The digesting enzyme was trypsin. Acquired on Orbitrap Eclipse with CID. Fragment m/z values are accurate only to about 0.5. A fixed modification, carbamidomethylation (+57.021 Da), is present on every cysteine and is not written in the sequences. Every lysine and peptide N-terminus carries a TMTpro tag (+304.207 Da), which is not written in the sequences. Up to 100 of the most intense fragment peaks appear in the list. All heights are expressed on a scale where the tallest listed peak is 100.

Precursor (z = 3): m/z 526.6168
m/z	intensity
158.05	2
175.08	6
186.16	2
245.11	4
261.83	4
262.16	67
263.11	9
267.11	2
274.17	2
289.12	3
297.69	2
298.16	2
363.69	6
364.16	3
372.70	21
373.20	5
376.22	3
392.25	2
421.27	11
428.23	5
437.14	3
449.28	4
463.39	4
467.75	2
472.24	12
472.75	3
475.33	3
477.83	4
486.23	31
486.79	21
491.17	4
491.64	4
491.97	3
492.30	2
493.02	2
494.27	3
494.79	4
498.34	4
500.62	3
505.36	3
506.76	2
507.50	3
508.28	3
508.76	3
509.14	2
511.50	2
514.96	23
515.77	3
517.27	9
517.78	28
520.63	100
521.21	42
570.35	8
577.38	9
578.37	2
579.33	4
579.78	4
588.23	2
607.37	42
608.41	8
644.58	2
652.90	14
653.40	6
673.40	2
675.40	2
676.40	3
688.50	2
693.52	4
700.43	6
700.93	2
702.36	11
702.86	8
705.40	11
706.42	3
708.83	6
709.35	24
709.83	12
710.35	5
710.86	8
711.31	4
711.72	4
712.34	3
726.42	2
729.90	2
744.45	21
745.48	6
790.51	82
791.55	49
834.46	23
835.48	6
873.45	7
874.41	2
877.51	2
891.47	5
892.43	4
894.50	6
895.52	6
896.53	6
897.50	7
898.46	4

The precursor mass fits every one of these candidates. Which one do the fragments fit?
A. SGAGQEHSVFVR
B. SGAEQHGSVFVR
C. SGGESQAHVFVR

The answer is SGAGQEHSVFVR, option A. The b and y ion matches total 18 for A, 11 for B and 11 for C.

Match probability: 99%
Fragment assignments:
* 175.08 = y1
* 274.17 = y2
* 372.70 = y6++
* 392.25 = b1
* 421.27 = y3
* 449.28 = b2
* 486.23 = b7++
* 520.63 = precursor-H2O+++
* 577.38 = b4
* 578.37 = b4 M+1
* 607.37 = y5
* 608.41 = y5 M+1
* 652.90 = b10++
* 702.36 = b11++
* 705.40 = b5
* 706.42 = b5 M+1
* 744.45 = y6
* 745.48 = y6 M+1
* 834.46 = b6
* 835.48 = b6 M+1
* 873.45 = y7
* 874.41 = y7 M+1